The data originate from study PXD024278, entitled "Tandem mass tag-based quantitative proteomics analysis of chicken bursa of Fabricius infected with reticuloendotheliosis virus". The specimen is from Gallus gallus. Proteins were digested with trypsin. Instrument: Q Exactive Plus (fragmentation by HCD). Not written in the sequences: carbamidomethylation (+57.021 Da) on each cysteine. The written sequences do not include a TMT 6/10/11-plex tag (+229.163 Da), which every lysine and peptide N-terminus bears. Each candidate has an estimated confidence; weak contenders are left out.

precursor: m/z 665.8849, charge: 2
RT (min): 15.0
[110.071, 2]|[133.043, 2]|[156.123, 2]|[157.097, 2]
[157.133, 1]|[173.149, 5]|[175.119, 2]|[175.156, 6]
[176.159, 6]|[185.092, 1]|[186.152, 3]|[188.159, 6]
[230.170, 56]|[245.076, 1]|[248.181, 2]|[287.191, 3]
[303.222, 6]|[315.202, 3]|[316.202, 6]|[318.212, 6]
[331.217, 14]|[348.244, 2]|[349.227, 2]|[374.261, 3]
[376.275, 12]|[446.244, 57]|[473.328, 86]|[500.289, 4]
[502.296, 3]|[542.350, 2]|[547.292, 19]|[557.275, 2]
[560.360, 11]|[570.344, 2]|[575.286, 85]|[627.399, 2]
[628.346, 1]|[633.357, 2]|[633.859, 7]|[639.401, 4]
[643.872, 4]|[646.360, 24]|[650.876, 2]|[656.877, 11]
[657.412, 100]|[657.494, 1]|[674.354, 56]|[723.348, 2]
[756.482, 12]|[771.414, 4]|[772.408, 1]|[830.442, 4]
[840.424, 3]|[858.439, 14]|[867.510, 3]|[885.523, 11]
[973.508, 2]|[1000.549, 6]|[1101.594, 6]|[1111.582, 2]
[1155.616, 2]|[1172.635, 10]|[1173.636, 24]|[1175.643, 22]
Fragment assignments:
657.412,y4+
473.328,y2+
575.286,b3+
446.244,b2+
230.170,intact tag
674.354,b4+
646.360,a4+
547.292,a3+
858.439,b6+
331.217,b1+
756.482,y5+
376.275,y1+
560.360,y3+
885.523,y6+
656.877,precursor-H2O++
1000.549,y7+
303.222,a1+
771.414,b5+
639.401,y4-H2O+
830.442,a6+
867.510,y6-H2O+
840.424,b6-H2O+
542.350,y3-H2O+
557.275,b3-H2O+
157.097,internal PS-CO
245.076,internal DE
185.092,internal PS
Ranked matches:
* TDEVPSPK - 99%
Mods: only the fixed ones | Molecular formula: C53[13C]8H101N11[15N]2O19 | Mass error: +0.5 ppm | Explained intensity: 79% | Bonds covered: 7 of 7 | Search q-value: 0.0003 | Protein's organism: Gallus gallus | Neutral mass: 1329.755 Da